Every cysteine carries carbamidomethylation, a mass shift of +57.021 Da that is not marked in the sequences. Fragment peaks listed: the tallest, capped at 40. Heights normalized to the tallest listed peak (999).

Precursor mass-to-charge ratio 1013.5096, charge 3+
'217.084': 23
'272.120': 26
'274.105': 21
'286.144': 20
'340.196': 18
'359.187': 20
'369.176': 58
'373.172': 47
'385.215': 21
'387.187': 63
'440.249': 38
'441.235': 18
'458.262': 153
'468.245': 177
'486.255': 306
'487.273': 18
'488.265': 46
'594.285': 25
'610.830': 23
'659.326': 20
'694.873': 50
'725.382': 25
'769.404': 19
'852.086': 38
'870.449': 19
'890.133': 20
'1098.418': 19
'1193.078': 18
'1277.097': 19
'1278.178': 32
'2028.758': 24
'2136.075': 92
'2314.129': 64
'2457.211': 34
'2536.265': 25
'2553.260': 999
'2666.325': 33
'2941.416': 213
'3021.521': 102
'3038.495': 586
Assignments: y11++ (610.830) | y13++ (694.873) | y22 (2314.129) | y23++ (1193.078) | y25 (2553.260) | y26 (2666.325) | b3 (272.120) | b4 (373.172) | b5 (486.255) | b8 (725.382) | b5-H2O (468.245) | a5 (458.262) | parent (3038.495) | internal DT (217.084) | internal GDT (274.105) | internal GDTL (387.187)
Possible sequences: {"VGDTLPAATFMTSTAEGPAPISTDDIFKGK": "60%"}
Precursor neutral mass: 3037.507 Da

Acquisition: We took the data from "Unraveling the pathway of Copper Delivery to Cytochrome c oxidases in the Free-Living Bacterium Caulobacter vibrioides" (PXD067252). Sample source (organism): Caulobacter vibrioides NA1000. Recorded for this sample: strain: NA1000; material: whole cells. Digestion was done with trypsin. Data acquired on timsTOF Pro.